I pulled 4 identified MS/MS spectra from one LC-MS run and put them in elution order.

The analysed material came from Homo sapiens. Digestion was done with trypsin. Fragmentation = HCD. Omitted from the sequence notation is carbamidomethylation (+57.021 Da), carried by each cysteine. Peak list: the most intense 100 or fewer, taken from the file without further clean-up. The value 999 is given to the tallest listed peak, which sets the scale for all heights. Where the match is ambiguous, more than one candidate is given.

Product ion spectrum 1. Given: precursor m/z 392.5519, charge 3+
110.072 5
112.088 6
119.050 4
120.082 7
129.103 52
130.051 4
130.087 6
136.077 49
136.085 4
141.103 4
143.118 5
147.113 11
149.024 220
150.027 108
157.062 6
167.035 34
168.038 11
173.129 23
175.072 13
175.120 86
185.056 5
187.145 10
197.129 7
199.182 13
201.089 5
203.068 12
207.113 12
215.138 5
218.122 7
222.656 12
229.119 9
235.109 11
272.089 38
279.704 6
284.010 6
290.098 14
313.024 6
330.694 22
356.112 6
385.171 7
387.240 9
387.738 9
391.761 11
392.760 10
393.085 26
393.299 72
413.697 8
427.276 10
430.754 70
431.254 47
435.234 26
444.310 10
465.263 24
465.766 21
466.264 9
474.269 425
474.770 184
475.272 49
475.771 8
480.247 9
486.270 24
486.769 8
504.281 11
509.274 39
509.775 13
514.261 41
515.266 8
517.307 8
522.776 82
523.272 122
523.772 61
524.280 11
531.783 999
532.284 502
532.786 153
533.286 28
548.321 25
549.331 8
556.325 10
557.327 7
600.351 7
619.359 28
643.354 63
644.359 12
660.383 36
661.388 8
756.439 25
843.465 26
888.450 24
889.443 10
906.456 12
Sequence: IN(+0.98)SSLSELRR - firm, 99%
Molecular formula: C48H86N16O18
Order not shown by the fragments: S6-E7, L8-R9
Matched peaks: immonium R-NH3 112.088, internal SS-H2O 157.062, internal SS 175.072, y1 175.120, internal N(+0.98)S-H2O 185.056, internal N(+0.98)S 203.068, y3(2+) 222.656, b2 229.119, internal N(+0.98)SS-H2O 272.089, internal N(+0.98)SS 290.098, y5(2+) 330.694, b4-H2O 385.171, y6(2+) 387.240, y6(2+) 13C 387.738, y3-NH3 427.276, y7(2+) 430.754, y7(2+) 13C 431.254, y3 444.310, y8-H2O(2+) 465.263, y8-H2O(2+) 13C 465.766, y8-H2O(2+) 13C2 466.264, y8(2+) 474.269, y8(2+) 13C 474.770, y8(2+) 13C2 475.272, y8(2+) 13C3 475.771, internal SELR 486.270, y9-H2O(2+) 522.776, y9-NH3(2+) 523.272, y9-NH3(2+) 13C 523.772, y9(2+) 531.783, y9(2+) 13C 532.284, y9(2+) 13C2 532.786, y9(2+) 13C3 533.286, y4-NH3 556.325, y4-NH3 13C 557.327, y5-NH3 643.354, y5-NH3 13C 644.359, y5 660.383, y5 13C 661.388, y6-NH3 756.439, y7-NH3 843.465

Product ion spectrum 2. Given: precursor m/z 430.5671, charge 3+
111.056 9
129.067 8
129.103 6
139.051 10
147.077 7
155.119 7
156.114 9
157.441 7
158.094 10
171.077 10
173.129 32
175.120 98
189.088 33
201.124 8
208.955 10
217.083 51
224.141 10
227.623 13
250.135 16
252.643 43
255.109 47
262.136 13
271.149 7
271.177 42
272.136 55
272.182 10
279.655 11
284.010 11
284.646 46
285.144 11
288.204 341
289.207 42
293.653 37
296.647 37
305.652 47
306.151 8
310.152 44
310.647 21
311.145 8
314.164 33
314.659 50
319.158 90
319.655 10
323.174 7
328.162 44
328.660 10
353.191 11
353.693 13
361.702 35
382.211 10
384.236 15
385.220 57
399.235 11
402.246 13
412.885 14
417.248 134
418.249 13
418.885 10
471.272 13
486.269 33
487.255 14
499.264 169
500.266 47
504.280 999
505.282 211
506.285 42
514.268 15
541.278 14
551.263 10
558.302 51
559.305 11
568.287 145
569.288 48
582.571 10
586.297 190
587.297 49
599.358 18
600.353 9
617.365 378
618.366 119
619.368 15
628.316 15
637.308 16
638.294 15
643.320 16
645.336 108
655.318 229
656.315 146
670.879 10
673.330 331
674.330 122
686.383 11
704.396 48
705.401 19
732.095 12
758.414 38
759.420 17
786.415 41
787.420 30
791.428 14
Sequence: DRINSSLSELR - firm, 99%
Molecular formula: C52H92N18O20
Order not shown by the fragments: D1-R2
Matched peaks: y1-NH3 158.094, internal SL-CO 173.129, y1 175.120, internal SE-CO 189.088, internal SL 201.124, internal SE 217.083, b4(2+) 250.135, y4(2+) 252.643, b2-NH3 255.109, y2-NH3 271.177, b2 272.136, y2-NH3 13C 272.182, b5-H2O(2+) 284.646, b5-H2O(2+) 13C 285.144, y2 288.204, y2 13C 289.207, b5(2+) 293.653, b6-H2O(2+) 328.162, b6-H2O(2+) 13C 328.660, internal RIN 384.236, b3 385.220, y3-H2O 399.235, y3 417.248, y3 13C 418.249, a4 471.272, y4-H2O 486.269, y4-NH3 487.255, b4 499.264, b4 13C 500.266, y4 504.280, y4 13C 505.282, y4 13C2 506.285, a5 558.302, a5 13C 559.305, b5-H2O 568.287, b5-H2O 13C 569.288, b5 586.297, b5 13C 587.297, y5-H2O 599.358, y5 617.365, y5 13C 618.366, y5 13C2 619.368, a6 645.336, b6-H2O 655.318, b6-H2O 13C 656.315, b6 673.330, b6 13C 674.330, y6-H2O 686.383, y6 704.396, y6 13C 705.401, a7 758.414, a7 13C 759.420, b7 786.415, b7 13C 787.420, y7 791.428

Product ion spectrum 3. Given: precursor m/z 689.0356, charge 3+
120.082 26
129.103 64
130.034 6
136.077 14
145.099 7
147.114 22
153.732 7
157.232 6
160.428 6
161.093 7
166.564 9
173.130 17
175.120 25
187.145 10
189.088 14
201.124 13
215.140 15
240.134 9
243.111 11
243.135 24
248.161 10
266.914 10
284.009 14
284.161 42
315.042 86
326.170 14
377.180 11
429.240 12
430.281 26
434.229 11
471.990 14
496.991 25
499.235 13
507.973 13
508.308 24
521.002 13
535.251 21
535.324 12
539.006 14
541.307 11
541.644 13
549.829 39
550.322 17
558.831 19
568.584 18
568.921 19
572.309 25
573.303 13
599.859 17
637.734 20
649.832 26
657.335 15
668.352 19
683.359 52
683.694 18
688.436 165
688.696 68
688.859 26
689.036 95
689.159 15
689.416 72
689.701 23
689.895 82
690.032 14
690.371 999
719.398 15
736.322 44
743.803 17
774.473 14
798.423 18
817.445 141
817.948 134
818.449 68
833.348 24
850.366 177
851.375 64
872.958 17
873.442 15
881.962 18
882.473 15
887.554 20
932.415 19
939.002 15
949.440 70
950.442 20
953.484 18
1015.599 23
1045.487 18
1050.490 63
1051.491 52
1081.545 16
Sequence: RKQLFTLQTVNSNGTSDR - firm, 99%
Molecular formula: C86H145N29O30
Order not shown by the fragments: R1-T6, S12-N13, G14-T15, S16-D17
Matched peaks: immonium F 120.082, y1 175.120, y3 377.180, b8(2+) 508.308, y5 535.251, b9-H2O(2+) 549.829, b9-NH3(2+) 550.322, b9(2+) 558.831, b10-NH3(2+) 599.859, precursor-NH3(3+) 683.359, precursor-NH3(3+) 13C 683.694, precursor(3+) 689.036, y7 736.322, b6 774.473, y8-NH3 833.348, y8 850.366, y8 13C 851.375, y16-H2O(2+) 881.962, b7 887.554, y9-NH3 932.415, y9 949.440, y9 13C 950.442, b8 1015.599, y10 1050.490, y10 13C 1051.491

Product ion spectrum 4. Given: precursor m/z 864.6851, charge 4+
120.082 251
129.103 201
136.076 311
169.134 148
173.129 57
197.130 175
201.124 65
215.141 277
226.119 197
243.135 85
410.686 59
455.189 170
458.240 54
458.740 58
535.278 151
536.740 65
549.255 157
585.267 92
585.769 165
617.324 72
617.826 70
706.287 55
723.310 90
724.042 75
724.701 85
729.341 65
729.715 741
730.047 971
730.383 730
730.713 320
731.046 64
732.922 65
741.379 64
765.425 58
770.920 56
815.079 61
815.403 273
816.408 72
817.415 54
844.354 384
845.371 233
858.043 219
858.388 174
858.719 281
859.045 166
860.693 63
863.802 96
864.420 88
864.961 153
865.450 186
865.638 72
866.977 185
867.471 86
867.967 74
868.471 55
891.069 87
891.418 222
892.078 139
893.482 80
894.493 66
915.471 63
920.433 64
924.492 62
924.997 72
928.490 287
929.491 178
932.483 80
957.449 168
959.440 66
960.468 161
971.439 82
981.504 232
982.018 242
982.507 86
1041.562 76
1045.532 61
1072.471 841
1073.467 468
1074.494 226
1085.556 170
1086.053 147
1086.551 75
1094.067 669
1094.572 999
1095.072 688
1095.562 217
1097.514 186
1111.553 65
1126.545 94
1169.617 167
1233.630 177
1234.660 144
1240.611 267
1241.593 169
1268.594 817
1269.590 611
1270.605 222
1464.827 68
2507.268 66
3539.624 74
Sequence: DRAEWADIDPVPQNDGPNPVVQIIYSDKFR selected as M+1 - good, 90%
Molecular formula: C154H232N42O49
Order not shown by the fragments: D1-A6, G16-N18, P19-V21, Y25-R30
Matched peaks: immonium F 120.082, immonium Y 136.076, internal PV-CO 169.134, internal PV 197.130, internal PQ 226.119, b4-NH3 455.189, b9(2+) 536.740, b10(2+) 585.267, b10(2+) 13C 585.769, b6 729.341, y19(3+) 729.715, y19(3+) 13C 730.047, y19(3+) 13C2 730.383, y19(3+) 13C3 730.713, y12(2+) 732.922, y6 815.403, y6 13C 816.408, y6 13C2 817.415, b7 844.354, y15(2+) 866.977, y16-H2O(2+) 915.471, y16(2+) 924.492, y16(2+) 13C 924.997, y7 928.490, y7 13C 929.491, b8 957.449, y17(2+) 981.504, y8 1041.562, y18(2+) 1045.532, b9 1072.471, b9 13C 1073.467, y19-NH3(2+) 1085.556, y19-NH3(2+) 13C 1086.053, y19-NH3(2+) 13C2 1086.551, y19(2+) 1094.067, y19(2+) 13C 1094.572, y19(2+) 13C2 1095.072, y9 1169.617, b11 1268.594, b11 13C 1269.590, y12 1464.827